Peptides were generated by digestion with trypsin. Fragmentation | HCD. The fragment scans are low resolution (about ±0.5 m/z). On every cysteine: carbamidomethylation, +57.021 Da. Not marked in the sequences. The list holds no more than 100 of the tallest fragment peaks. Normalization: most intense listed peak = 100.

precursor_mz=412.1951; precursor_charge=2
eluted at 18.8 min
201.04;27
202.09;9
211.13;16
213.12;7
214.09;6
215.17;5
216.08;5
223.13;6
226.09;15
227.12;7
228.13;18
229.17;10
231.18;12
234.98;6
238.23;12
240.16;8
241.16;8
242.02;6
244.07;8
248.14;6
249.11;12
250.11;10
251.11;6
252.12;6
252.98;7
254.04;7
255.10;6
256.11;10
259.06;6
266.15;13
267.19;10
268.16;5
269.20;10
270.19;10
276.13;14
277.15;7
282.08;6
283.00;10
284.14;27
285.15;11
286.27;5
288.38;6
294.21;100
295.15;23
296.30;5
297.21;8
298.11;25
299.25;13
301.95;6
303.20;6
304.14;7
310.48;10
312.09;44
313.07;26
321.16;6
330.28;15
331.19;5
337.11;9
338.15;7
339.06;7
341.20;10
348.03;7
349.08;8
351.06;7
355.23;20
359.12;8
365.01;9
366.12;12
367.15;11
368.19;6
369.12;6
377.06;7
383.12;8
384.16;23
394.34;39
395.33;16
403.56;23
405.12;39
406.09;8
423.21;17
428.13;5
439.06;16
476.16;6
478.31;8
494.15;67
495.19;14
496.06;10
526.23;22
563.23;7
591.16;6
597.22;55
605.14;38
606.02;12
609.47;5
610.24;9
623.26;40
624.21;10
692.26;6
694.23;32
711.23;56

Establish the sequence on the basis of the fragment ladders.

Precursor record: m/z 412.1951 | charge 2+ | neutral mass 822.376 Da.

Starting from water plus a proton (19.018), the y series reads from the C-terminus:
y2 294.21: +275.19 = tentatively C(+57.02) + D, or F + K/Q, or K/Q + M(+15.99), order unknown
y3 423.21: +129.00 = E
y4 494.15: +70.94 = A
y5 623.26: +129.11 = E
y6 694.23: +70.97 = A
From the end of the y ladder to the whole peptide (MH+): 129.15 = E

Putting the steps together: EAEAE<gap 275.19>. This is not a full sequence.

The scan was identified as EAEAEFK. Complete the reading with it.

FK accounts for the 275.19 gap (calc. 275.163).
The whole peptide comes to 822.376 Da, against 822.376 measured.

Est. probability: 95%
Peaks accounted for: {"201.04": "b2", "276.13": "y2-H2O", "294.21": "y2", "312.09": "b3-H2O or y5(2+)", "383.12": "b4-H2O", "423.21": "y3", "494.15": "y4", "495.19": "y4 isotope", "623.26": "y5", "624.21": "y5 isotope", "694.23": "y6"}